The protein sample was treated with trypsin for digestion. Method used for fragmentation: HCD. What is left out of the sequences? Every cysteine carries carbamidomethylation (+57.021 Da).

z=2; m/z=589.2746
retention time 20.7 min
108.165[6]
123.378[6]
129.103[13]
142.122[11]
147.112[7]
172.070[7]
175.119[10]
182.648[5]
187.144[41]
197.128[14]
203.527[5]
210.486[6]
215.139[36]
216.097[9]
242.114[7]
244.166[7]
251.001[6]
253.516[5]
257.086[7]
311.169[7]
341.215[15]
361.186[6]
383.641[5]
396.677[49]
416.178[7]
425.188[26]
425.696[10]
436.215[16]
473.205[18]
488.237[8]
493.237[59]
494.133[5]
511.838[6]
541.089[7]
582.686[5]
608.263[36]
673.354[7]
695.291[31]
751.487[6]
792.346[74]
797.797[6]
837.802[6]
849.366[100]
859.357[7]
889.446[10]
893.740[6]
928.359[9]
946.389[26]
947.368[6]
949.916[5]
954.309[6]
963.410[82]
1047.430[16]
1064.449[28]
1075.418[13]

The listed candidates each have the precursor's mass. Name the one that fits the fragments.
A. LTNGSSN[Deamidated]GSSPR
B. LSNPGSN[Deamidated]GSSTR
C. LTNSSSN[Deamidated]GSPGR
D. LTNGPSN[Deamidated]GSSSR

Answer: D, LTNGPSN[Deamidated]GSSSR. Matched b and y fragment ions: 8 for A, 2 for B, 6 for C and 12 for D.

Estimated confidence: secure, 99%
Fragment matches:
int NG 172.07
y1 175.12
a2 187.14
b2-H2O 197.13
b2 215.14
int TN 216.10
int GPS 242.11
b3-H2O 311.17
y8++ 396.68
y9-H2O++ 416.18
y9++ 425.19
y4 436.22
y10-H2O++ 473.21
y5 493.24
y6 608.26
y7 695.29
y8 792.35
y9 849.37
y10-NH3 946.39
y10 963.41
y11-NH3 1047.43
y11 1064.45